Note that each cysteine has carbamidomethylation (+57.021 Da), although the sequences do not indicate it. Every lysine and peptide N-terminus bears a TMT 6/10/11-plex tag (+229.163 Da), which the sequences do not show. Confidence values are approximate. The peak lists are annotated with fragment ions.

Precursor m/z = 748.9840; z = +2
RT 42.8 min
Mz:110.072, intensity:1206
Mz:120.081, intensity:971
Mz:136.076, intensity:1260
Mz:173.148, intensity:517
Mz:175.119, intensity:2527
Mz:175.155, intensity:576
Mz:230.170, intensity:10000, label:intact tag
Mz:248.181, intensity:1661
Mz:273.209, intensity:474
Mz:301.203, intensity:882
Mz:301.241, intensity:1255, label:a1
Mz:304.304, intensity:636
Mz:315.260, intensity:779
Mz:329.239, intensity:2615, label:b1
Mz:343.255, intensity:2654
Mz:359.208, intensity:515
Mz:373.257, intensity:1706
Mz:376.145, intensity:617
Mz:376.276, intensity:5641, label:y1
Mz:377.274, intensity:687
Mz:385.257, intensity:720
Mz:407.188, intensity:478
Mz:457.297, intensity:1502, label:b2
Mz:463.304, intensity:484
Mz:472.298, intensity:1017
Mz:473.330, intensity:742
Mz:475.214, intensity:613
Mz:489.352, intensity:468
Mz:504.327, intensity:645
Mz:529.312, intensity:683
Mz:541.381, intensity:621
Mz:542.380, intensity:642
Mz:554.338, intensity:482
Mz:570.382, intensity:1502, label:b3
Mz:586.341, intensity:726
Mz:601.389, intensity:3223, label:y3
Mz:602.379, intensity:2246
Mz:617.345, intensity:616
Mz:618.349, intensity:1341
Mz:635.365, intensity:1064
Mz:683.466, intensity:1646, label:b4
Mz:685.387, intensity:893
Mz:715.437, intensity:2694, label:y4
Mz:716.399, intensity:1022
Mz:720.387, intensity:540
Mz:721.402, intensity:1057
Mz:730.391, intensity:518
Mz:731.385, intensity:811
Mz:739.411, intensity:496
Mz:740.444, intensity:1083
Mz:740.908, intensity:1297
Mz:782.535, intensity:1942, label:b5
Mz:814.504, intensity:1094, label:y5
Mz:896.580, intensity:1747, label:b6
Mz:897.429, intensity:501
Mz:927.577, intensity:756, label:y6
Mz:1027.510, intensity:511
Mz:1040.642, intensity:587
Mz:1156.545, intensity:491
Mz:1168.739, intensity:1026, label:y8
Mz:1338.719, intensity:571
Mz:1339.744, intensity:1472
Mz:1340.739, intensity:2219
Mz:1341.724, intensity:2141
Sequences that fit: {"VQLLVNPQK": 0.99}
Modifications: only the fixed ones
Calculated monoisotopic mass: 1495.9492 Da
Precursor error: +2.8 ppm
Matched intensity: 44%
Backbone bonds with an ion: 7 of 8
Source protein: Origin recognition complex subunit 2 (Orc2, Q75PQ8)
Location: 40-48
Measured neutral mass: 1495.953 Da

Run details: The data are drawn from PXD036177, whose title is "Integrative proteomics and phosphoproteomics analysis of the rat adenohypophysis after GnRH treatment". Organism: Rattus norvegicus. Sample conditions: material: adenohypophysis; multiplexed conditions: negative control and GnRH (gonadorelin) treated. Peptides were produced with trypsin as the protease. Run on Q Exactive HF, fragmented with HCD.